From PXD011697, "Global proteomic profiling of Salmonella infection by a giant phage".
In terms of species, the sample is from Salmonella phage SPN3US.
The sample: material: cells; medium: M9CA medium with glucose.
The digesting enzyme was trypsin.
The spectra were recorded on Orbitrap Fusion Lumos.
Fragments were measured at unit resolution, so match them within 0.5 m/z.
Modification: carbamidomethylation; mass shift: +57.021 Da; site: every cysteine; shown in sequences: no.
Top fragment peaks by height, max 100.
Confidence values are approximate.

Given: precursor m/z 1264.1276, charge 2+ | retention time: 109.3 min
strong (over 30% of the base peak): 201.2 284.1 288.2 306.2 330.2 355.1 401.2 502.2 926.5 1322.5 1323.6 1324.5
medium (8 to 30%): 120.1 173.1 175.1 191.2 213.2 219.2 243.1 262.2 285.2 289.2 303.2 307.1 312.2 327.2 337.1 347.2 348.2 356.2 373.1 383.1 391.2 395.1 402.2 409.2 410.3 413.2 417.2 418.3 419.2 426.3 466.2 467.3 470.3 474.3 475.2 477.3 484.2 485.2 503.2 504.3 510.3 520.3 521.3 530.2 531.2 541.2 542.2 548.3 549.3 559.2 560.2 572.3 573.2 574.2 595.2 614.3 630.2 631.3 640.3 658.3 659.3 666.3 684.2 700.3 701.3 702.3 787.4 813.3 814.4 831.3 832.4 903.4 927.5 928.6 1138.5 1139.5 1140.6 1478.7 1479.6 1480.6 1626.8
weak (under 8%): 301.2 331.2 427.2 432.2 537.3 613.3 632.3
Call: AFSLEPDAAFGVPSPDLIQYFSR
Assignment confidence: 99%
Calculated monoisotopic mass: 2526.2431 Da | Precursor mass error: -1.0 ppm | Backbone bonds with an ion: 14 of 22 | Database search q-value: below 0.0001 | Stretches of unproven order: A1-F2, P6-A8, A9-F10, G11-V12, P13-S14, P15-D16
Labelled peaks:
F immonium 120.1
y1+ 175.1
a2+ 191.2
b2-H2O+ 201.2
b2+ 219.2
y2+ 262.2
b3-H2O+ 288.2
b3+ 306.2
a4+ or y3-H2O+ 391.2
b4-H2O+ 401.2
b4-H2O+ iso1 402.2
y3+ 409.2
b4+ 419.2
a5+ 520.3
b5-H2O+ 530.2
b5+ 548.3
y4+ 572.3
y5+ 700.3
b8+ 831.3
y7+ 926.5
y9+ 1138.5
y11+ 1322.5
y13+ 1478.7